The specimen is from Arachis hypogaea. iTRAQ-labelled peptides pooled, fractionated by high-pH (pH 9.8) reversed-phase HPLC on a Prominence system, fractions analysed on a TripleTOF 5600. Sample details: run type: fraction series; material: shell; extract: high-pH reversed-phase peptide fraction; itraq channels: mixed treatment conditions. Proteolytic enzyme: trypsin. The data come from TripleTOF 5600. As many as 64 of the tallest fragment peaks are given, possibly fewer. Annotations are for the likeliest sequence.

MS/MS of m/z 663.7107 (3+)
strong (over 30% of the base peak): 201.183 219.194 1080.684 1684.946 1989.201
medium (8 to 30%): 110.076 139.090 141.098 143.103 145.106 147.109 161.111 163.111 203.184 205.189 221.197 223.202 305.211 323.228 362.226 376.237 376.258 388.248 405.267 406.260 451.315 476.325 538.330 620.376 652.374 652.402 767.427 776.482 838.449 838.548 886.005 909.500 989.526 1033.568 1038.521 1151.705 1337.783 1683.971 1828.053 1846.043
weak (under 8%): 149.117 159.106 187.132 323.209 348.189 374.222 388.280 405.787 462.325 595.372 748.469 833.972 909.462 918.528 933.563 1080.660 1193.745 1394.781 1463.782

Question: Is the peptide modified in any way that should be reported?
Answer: Modified: yes (an iTRAQ 8-plex tag on the N-terminus, an iTRAQ 8-plex tag on K2 and an iTRAQ 8-plex tag on K11).

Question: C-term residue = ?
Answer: K, lysine.

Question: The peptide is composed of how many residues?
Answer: Peptide length = 11 residues.

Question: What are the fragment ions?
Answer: 451.32 -> y1, 595.37 -> y3, 652.40 -> y4, 767.43 -> y5, 838.45 -> y6, 909.50 -> y7, 1038.52 -> y8, 406.26 -> b1, 838.55 -> b2, 476.33 -> b3^2, 1080.68 -> b4, 1151.71 -> b5, 1337.78 -> b7, 305.21 -> cleaved tag

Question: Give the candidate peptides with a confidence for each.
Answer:
  [+304.2054]-TK[+304.2054]LEAADGGSK[+304.2054]: 0.99

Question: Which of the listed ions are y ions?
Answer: y1, y3, y4, y5, y6, y7 and y8.

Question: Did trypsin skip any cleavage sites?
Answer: Yes, 1; the enzyme did not cut after K2.